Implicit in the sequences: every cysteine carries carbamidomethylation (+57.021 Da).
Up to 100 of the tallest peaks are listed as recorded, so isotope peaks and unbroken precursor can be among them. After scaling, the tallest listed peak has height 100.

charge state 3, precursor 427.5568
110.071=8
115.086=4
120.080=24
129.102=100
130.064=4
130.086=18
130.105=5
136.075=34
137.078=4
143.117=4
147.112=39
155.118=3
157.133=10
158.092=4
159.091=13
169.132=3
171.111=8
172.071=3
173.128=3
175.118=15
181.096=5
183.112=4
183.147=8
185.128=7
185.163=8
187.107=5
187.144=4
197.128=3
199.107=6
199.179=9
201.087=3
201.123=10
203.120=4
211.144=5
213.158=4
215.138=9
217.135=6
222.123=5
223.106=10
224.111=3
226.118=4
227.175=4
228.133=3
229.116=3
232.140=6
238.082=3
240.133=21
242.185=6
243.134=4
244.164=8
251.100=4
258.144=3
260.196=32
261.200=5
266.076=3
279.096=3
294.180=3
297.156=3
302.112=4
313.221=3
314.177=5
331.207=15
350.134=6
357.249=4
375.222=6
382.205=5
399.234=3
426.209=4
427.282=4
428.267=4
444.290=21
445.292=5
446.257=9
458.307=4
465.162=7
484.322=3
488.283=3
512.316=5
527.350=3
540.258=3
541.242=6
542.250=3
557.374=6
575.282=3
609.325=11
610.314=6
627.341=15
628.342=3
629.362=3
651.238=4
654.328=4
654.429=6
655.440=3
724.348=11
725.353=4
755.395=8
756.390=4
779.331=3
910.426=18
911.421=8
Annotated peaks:
- 129.102: y1-18
- 130.086: y1-17
- 130.105: y1-18 13C
- 136.075: imm(Y)
- 137.078: imm(Y) 13C
- 147.112: y1
- 159.091: imm(W)
- 215.138: a2
- 242.185: y2-18
- 243.134: b2
- 260.196: y2
- 261.200: y2 13C
- 350.134: int. DYA
- 375.222: y3
- 446.257: y4
- 465.162: int. DYAD
- 575.282: y9-18^2
- 609.325: y5
- 654.328: b5-18
- 724.348: y6
- 725.353: y6 13C
- 910.426: y7
Candidate peptides:
1. IEKWDYADLK (confident)
Modified residues: none
Chemical formula: C60H89N13O18
Precursor mass error: +2.9 ppm
Intensity explained: 44%
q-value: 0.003

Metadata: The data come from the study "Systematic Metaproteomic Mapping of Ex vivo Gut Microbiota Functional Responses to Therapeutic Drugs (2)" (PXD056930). The study tests how 312 therapeutic compounds affect the metaproteomes of six ex vivo cultured human gut microbiota, looking at functional redundancy and antimicrobial resistance proteins. This deposit holds two label-free runs from the drug-screen plates. Recorded for this sample: organism: human gut metagenome; material: feces (ex vivo cultured gut microbiota). The peptides result from digestion with trypsin. Spectra were acquired by HCD fragmentation; the instrument was Orbitrap Exploris 480.